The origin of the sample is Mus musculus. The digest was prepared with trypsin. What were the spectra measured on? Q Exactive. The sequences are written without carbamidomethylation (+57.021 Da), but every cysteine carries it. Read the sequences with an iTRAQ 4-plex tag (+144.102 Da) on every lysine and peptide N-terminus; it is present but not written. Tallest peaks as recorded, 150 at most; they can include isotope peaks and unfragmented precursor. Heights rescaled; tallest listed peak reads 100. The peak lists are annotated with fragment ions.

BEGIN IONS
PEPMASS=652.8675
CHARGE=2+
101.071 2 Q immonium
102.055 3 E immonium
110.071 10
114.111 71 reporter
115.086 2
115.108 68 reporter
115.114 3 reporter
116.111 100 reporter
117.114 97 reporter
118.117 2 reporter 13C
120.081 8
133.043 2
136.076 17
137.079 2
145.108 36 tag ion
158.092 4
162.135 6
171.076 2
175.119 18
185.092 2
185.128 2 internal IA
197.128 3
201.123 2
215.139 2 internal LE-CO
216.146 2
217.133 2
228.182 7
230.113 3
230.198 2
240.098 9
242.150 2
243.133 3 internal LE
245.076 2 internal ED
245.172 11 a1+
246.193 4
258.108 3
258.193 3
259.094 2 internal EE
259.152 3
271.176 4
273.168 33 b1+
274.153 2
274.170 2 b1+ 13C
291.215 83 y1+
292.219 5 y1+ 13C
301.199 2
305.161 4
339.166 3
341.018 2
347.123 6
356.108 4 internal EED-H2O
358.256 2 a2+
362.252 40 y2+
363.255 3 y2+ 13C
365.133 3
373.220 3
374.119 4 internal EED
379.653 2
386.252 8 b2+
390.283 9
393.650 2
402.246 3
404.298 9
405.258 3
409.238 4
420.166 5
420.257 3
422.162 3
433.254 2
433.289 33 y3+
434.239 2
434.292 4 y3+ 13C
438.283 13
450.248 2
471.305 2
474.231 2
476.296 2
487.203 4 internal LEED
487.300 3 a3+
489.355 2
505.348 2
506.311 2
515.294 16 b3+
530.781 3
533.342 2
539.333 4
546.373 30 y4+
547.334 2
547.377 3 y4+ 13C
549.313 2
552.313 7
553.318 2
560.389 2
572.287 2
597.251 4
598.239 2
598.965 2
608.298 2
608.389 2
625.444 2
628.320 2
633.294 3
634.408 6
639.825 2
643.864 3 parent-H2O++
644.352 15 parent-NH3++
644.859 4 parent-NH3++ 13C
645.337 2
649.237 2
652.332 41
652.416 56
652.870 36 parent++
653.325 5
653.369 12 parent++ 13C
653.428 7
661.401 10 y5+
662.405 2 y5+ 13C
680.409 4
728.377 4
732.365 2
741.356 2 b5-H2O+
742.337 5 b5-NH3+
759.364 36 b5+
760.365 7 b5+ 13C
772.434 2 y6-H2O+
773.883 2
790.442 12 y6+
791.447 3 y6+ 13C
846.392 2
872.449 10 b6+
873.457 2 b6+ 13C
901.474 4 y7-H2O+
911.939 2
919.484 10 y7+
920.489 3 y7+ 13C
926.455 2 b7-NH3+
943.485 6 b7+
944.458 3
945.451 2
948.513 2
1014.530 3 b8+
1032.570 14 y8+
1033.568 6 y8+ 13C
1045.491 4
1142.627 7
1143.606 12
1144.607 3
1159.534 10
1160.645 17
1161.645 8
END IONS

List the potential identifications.
QLEEDIAAK (very strong, 99%)

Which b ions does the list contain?
b1, b2, b3, b5, b6, b7 and b8.